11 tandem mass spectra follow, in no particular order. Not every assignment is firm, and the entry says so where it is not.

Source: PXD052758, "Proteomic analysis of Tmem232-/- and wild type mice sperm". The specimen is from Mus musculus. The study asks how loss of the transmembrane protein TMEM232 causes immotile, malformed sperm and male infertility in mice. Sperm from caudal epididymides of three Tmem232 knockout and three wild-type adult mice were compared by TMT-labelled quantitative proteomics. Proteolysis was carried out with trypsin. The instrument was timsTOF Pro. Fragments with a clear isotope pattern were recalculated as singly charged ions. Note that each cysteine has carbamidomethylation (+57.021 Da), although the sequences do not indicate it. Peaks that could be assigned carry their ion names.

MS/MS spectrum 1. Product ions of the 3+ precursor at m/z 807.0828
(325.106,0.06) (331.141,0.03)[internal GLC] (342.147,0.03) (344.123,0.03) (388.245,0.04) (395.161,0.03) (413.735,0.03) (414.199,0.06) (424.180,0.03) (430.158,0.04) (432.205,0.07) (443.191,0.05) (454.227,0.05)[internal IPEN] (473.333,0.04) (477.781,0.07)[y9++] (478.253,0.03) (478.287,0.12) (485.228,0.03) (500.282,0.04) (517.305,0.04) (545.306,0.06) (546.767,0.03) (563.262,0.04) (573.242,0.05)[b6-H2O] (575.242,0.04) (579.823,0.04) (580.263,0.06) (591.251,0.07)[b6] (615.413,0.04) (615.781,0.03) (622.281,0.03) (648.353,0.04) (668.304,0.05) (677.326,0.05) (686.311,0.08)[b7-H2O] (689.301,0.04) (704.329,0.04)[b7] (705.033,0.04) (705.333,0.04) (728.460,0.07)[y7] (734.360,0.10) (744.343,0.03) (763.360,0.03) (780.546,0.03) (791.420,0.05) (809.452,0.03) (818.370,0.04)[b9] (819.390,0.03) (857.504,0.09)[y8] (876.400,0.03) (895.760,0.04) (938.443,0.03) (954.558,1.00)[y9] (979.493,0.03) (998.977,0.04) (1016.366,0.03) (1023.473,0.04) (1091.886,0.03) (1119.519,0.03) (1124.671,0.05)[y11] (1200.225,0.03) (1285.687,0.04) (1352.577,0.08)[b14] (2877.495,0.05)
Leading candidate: DGSTVMLGGFGLCGIPENLIGALK (90%)
Monoisotopic mass: 2418.2287 Da | Precursor error: -0.9 ppm | Share of listed intensity explained: 45%

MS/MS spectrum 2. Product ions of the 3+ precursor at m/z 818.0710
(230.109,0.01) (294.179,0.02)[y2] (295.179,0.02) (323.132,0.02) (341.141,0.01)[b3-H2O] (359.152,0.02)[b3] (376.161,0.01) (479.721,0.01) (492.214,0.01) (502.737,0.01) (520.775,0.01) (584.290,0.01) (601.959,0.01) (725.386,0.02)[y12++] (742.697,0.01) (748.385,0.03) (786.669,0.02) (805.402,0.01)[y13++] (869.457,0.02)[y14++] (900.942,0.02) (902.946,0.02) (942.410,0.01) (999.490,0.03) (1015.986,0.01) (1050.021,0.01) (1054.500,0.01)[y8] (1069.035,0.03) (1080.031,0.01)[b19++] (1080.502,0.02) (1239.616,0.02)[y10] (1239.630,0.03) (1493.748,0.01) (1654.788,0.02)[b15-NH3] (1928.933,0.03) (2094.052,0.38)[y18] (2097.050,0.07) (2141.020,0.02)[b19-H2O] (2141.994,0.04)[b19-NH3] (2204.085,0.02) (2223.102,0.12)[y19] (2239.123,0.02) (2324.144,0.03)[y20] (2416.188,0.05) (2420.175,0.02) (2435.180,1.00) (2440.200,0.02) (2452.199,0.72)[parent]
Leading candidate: QTEPATSKCPIGKLCCVLDFK (90%)
Monoisotopic mass: 2451.1960 Da | Precursor error: -2.0 ppm | Share of listed intensity explained: 48% | Taxon: Mus musculus

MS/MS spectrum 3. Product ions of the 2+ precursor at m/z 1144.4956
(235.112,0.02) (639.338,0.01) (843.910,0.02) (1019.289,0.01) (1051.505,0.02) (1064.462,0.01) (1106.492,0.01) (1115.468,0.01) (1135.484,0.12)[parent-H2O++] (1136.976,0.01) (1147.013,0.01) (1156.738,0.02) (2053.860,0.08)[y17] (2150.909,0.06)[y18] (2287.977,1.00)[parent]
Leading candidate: HPKCPECCVVCSPGSFNPR (60%)

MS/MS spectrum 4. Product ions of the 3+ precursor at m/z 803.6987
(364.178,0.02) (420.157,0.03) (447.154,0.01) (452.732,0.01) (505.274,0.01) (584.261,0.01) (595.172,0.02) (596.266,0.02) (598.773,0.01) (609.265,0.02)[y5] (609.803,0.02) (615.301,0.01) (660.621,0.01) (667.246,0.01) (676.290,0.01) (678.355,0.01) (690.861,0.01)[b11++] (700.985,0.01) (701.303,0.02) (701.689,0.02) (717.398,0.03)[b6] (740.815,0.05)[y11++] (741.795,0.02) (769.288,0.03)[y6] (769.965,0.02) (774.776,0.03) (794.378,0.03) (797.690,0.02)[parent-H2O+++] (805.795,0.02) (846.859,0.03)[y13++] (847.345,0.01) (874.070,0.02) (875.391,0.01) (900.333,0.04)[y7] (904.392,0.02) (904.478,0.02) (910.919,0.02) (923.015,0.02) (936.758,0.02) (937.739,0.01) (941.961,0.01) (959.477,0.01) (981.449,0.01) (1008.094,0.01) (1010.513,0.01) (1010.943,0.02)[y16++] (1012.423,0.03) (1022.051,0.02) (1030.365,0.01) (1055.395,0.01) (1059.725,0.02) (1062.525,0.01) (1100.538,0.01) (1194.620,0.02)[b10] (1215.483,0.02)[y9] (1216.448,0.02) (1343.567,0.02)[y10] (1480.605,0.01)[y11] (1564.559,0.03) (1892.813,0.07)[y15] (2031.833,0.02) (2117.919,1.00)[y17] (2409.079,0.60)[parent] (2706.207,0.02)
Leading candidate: YKPQSLPDHKWEMCTSMDR (99%)
Monoisotopic mass: 2408.0712 Da | Precursor error: +1.3 ppm | Share of listed intensity explained: 72% | Taxon: Mus musculus

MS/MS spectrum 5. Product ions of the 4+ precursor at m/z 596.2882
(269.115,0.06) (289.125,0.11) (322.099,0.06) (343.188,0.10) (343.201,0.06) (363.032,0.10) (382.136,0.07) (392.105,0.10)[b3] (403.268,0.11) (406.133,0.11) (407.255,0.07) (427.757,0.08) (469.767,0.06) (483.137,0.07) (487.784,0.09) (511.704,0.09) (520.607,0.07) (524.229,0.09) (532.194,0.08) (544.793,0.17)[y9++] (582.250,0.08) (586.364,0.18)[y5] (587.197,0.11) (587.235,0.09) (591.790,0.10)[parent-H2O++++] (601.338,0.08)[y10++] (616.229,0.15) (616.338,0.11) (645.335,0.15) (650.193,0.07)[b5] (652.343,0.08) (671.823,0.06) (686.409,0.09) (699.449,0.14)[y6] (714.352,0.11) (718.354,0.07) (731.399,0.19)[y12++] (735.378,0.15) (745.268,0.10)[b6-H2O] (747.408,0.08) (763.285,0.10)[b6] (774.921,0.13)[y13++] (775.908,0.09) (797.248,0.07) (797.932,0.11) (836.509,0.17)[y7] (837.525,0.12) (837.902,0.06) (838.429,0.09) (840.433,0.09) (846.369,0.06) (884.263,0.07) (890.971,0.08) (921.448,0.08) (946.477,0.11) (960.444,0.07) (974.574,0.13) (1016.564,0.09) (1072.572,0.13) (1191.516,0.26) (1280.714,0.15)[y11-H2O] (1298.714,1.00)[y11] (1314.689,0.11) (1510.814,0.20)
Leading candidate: DEM[Oxidation]EELASYPLDHHLIQLGR (99%)
Monoisotopic mass: 2381.1322 Da | Precursor error: -3.5 ppm | Share of listed intensity explained: 36% | Taxon: Mus musculus

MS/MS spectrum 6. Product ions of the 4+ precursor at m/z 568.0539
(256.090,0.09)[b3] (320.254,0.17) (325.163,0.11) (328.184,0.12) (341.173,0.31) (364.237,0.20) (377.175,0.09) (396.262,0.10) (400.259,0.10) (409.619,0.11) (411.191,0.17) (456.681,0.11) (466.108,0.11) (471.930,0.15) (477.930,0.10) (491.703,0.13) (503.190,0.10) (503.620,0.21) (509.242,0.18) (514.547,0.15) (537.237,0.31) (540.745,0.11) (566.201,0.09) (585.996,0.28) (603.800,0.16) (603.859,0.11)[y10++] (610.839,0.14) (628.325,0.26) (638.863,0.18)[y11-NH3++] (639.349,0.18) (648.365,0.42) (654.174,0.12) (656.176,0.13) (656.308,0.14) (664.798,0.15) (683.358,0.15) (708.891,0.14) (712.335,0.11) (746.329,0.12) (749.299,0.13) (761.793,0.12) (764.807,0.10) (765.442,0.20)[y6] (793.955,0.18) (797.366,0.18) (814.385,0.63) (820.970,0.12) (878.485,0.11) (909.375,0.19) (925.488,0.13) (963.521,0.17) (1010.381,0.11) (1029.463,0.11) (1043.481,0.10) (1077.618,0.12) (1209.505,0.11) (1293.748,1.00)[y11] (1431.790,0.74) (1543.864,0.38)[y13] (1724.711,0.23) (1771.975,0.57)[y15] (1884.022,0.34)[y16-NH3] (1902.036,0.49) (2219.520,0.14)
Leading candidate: [Gln->pyro-Glu]-QGSIEDLLHSQVTLHSIRPR (90%)
Monoisotopic mass: 2268.1975 Da | Precursor error: -4.8 ppm | Share of listed intensity explained: 22% | Taxon: Mus musculus

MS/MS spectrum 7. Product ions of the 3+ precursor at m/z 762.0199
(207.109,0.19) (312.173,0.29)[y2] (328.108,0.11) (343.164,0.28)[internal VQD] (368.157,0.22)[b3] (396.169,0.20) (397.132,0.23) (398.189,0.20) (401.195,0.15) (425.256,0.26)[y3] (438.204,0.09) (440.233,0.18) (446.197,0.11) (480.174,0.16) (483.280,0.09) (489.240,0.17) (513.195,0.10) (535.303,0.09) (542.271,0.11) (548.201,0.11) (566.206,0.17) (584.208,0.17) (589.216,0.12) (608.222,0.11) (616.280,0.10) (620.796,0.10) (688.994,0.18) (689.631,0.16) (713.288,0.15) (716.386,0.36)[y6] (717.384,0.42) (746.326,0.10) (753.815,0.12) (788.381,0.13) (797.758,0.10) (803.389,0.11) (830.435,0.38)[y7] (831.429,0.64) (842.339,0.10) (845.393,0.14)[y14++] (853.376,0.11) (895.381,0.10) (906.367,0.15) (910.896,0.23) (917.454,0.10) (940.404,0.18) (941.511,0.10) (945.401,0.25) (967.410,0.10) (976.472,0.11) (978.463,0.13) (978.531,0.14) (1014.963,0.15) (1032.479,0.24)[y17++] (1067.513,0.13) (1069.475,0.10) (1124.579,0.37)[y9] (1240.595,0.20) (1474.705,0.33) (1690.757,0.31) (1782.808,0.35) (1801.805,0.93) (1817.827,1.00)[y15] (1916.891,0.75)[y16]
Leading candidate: GYFVQDTSFDFFNYAGLHR (99%)
Monoisotopic mass: 2283.0385 Da | Precursor error: -0.3 ppm | Share of listed intensity explained: 31% | Taxon: Mus musculus

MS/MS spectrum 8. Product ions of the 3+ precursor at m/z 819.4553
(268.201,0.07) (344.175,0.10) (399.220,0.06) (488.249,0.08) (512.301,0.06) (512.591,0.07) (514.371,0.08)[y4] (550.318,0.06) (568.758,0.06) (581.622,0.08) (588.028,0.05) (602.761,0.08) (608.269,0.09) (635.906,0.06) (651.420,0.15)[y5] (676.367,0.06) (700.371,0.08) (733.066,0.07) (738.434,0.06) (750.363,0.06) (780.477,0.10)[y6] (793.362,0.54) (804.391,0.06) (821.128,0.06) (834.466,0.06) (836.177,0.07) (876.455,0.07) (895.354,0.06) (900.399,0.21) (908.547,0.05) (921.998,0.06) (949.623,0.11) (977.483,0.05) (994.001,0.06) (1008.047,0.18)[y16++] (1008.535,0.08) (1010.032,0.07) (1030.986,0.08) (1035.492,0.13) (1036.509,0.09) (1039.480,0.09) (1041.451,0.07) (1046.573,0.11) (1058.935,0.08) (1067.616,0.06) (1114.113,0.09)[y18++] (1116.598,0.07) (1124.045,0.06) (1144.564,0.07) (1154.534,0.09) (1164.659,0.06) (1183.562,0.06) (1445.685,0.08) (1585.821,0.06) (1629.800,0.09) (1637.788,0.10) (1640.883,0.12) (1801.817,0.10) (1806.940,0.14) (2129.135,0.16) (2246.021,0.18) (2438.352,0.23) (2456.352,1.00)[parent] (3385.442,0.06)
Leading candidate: KTVLCSFEVLEELKEHLLLR (90%)
Monoisotopic mass: 2455.3509 Da | Precursor error: -2.8 ppm | Share of listed intensity explained: 23% | Taxon: Mus musculus

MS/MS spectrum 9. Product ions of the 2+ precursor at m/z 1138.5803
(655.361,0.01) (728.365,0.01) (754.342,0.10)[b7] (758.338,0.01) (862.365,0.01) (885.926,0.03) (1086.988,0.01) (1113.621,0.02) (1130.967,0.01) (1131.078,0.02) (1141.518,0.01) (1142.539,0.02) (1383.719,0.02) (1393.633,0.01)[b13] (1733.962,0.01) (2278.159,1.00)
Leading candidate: MPAEDPLPPSEQTPADQVLLK (60%)

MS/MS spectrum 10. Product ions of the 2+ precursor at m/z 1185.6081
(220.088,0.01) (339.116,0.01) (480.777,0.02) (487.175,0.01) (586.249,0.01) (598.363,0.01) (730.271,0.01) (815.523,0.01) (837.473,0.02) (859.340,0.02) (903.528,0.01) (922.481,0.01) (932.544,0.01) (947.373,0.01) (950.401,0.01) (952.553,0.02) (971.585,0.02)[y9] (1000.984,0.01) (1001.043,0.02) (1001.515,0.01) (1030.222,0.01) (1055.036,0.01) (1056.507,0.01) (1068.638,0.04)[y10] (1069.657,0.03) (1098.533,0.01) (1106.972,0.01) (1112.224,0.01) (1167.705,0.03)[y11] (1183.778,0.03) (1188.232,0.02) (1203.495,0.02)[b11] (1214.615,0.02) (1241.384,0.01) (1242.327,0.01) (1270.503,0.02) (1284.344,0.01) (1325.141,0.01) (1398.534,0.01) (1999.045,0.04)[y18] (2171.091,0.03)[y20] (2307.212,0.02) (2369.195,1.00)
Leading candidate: AQGDPMEEVVM[Oxidation]VPGVQNSLLLK (45%); or AQGDPM[Oxidation]EEVVMVPGVQNSLLLK (15%)

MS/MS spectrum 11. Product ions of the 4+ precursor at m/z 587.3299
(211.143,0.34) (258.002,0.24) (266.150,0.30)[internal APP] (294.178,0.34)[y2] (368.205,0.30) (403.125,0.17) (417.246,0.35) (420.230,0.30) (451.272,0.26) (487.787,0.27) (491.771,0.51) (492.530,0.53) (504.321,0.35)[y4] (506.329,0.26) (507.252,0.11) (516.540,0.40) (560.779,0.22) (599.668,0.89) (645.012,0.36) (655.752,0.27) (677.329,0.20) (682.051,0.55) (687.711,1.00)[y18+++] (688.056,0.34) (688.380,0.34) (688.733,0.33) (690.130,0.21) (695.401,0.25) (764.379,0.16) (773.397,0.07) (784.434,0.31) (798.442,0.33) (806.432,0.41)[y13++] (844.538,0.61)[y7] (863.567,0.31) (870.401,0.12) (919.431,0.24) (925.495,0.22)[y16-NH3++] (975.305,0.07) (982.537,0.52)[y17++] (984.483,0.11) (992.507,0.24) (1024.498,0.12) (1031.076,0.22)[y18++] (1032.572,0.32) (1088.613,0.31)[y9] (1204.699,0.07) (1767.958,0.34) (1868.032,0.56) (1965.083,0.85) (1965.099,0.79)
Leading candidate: LTAPPAALLCHLDEALRPLFK (90%)
Monoisotopic mass: 2345.2930 Da | Precursor error: -1.0 ppm | Share of listed intensity explained: 25% | Taxon: Mus musculus